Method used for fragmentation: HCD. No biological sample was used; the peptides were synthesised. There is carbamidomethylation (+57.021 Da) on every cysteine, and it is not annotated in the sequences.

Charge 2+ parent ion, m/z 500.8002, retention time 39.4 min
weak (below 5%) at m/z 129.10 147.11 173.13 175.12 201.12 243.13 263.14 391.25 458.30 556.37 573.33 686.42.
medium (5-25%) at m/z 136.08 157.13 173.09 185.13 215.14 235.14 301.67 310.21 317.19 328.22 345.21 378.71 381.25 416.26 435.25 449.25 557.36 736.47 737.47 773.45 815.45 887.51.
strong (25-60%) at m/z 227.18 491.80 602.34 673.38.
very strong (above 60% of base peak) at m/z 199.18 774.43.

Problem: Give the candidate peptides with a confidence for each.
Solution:
1) LLTAWVAAR (secure)

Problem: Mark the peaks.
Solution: TA internal 173.09, y1 175.12, a2 199.18, LT internal 215.14, b2 227.18, y5++ 301.67, b3-H2O 310.21, y3 317.19, b3 328.22, y7-H2O++ 378.71, b4-H2O 381.25, y4 416.26, y8-H2O++ 435.25, p-H2O++ 491.80, y5 602.34, y6 673.38, y7 774.43, y8 887.51

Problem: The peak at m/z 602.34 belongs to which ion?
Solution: m/z 602.34 corresponds to y5, i.e. the last 5 residues (WVAAR), charge 1+.

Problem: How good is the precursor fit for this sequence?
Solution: The mass error is -0.7 ppm, as the calculated m/z is 500.8006.

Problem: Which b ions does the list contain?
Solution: b2 and b3.